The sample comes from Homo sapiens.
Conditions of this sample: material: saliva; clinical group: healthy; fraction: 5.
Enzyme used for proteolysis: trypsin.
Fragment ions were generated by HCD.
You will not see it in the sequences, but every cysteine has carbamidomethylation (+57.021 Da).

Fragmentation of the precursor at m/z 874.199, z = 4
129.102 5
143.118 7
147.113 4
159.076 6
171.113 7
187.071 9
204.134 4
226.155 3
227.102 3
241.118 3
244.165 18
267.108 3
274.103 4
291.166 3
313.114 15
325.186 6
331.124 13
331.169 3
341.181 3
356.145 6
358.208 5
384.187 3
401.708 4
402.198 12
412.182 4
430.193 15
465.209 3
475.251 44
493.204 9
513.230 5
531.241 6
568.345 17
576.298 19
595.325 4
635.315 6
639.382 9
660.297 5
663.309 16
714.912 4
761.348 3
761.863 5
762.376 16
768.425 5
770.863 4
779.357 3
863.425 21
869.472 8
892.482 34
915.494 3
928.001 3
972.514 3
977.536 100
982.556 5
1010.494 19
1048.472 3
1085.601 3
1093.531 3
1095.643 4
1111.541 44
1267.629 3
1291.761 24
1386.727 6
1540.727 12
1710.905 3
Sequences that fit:
1. [Carbamyl]-IWHHTFYNELRVAPEEHPVLLTEAPLNPK	90%
Mods: carbamylation on the N-terminus
Elemental formula: C162H241N43O44
Peak assignments: 147.11 -> y(1) +K, 244.17 -> y(2) +P, 358.21 -> y(3) +N, 568.35 -> y(5) +PL, 639.38 -> y(6) +A, 768.43 -> y(7) +E, 869.47 -> y(8) +T, 982.56 -> y(9) +L, 1095.64 -> y(10) +L, 1291.76 -> y(12) +PV, 714.91 -> y(13)++ +H, 892.48 -> y(16)++ +PEE, 595.33 -> y(16)+++, 928.00 -> y(17)++ +A, 977.54 -> y(18)++ +V, 226.16 -> y(2)-H2O, 341.18 -> y(3)-NH3, 761.86 -> b(11)-H2O++, 129.10 -> a(1), 143.12 -> internal-VA-CO, 171.11 -> internal-VA, 227.10 -> internal-PE, 267.11 -> internal-EH, 325.19 -> internal-PLN, 356.15 -> internal-PEE, 493.20 -> internal-PEEH